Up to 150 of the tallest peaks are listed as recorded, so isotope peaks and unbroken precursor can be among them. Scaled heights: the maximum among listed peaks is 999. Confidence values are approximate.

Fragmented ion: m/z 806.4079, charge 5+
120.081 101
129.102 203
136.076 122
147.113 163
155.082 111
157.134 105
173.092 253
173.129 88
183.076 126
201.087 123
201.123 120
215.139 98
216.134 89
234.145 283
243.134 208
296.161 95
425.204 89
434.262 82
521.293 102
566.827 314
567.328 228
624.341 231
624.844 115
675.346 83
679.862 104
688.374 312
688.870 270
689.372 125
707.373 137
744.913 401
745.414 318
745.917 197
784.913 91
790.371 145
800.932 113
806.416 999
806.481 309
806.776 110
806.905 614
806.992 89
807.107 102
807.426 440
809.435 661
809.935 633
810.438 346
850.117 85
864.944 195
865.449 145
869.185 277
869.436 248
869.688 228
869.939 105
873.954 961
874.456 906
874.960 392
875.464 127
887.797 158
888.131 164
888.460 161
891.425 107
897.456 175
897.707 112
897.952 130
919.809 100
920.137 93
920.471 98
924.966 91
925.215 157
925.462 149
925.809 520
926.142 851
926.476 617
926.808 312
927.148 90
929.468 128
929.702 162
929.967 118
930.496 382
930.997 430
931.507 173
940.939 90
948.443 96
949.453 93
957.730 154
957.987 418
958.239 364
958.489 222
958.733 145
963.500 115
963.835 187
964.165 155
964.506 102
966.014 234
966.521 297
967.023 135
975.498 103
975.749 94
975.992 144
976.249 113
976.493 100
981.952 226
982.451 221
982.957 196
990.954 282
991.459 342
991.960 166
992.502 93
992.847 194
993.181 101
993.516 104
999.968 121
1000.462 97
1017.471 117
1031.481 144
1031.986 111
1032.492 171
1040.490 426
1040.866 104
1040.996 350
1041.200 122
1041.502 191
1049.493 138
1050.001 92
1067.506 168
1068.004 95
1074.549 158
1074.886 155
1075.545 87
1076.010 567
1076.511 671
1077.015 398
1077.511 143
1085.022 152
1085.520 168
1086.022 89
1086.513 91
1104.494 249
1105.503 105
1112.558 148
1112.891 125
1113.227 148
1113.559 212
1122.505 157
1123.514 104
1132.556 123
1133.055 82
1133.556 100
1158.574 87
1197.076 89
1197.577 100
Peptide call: EALELHDTGSSINNERMTVALEELQDLRGVWSSLSK [99%]
Elemental formula: C171H279N49O61S
Calculated mass: 4026.9957 Da
Intensity explained: 65%
Cleavages seen: 19 of 35
Stretches of unproven order: E1-A2, L3-H6, D7-S11, N14-T18, L27-V30, S33-L34
Peak assignments:
- 147.113: y1
- 234.145: y2
- 434.262: y4
- 521.293: y5
- 707.373: y6
- 566.827: y10²⁺
- 624.341: y11²⁺
- 688.374: y12²⁺
- 744.913: y13²⁺
- 809.435: y14²⁺
- 873.954: y15²⁺
- 930.496: y16²⁺
- 966.014: y17²⁺
- 887.797: y23³⁺
- 925.809: y24³⁺
- 963.500: y25³⁺
- 1112.558: y30³⁺
- 201.087: b2
- 999.968: b18²⁺
- 1049.493: b19²⁺
- 1085.022: b20²⁺
- 129.102: y1-H2O
- 216.134: y2-H2O
- 679.862: y12-NH3²⁺
- 864.944: y15-H2O²⁺
- 183.076: b2-H2O
- 296.161: b3-H2O
- 425.204: b4-H2O
- 675.346: b6-H2O
- 790.371: b7-H2O
- 891.425: b8-H2O
- 948.443: b9-H2O
- 1122.505: b11-H2O
- 990.954: b18-H2O²⁺
- 1040.490: b19-H2O²⁺
- 1076.010: b20-H2O²⁺
- 1132.556: b21-H2O²⁺
- 1197.076: b22-H2O²⁺
- 173.092: a2
- 173.129: internal SI-CO
- 201.123: internal SI
- 215.139: internal LE-CO
- 243.134: internal LE
- 567.328: y10²⁺+i
- 624.844: y11²⁺+i
- 688.870: y12²⁺+i
- 689.372: y12²⁺+2i
- 745.414: y13²⁺+i
- 745.917: y13²⁺+2i
- 809.935: y14²⁺+i
- 810.438: y14²⁺+2i
- 865.449: y15-H2O²⁺+i
- 874.456: y15²⁺+i
- 874.960: y15²⁺+2i
- 875.464: y15²⁺+3i
- 888.131: y23³⁺+i
- 888.460: y23³⁺+2i
- 926.142: y24³⁺+i
- 926.476: y24³⁺+2i
- 926.808: y24³⁺+3i
- 930.997: y16²⁺+i
- 949.453: b9-H2O+i
- 963.835: y25³⁺+i
- 964.165: y25³⁺+2i
- 964.506: y25³⁺+3i
- 966.521: y17²⁺+i
- 967.023: y17²⁺+2i
- 991.459: b18-H2O²⁺+i
- 991.960: b18-H2O²⁺+2i
- 1000.462: b18²⁺+i
- 1040.996: b19-H2O²⁺+i
- 1041.502: b19-H2O²⁺+2i
- 1050.001: b19²⁺+i
- 1076.511: b20-H2O²⁺+i
- 1077.015: b20-H2O²⁺+2i
- 1077.511: b20-H2O²⁺+3i
- 1085.520: b20²⁺+i
- 1086.022: b20²⁺+2i
- 1112.891: y30³⁺+i
- 1113.227: y30³⁺+2i
- 1113.559: y30³⁺+3i
- 1123.514: b11-H2O+i
- 1133.055: b21-H2O²⁺+i
- 1133.556: b21-H2O²⁺+2i
- 1197.577: b22-H2O²⁺+i

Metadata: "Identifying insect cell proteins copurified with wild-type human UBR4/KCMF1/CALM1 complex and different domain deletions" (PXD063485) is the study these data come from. Organism of origin: Trichoplusia ni. The digestion used trypsin. Acquired on Orbitrap Exploris 480 with HCD.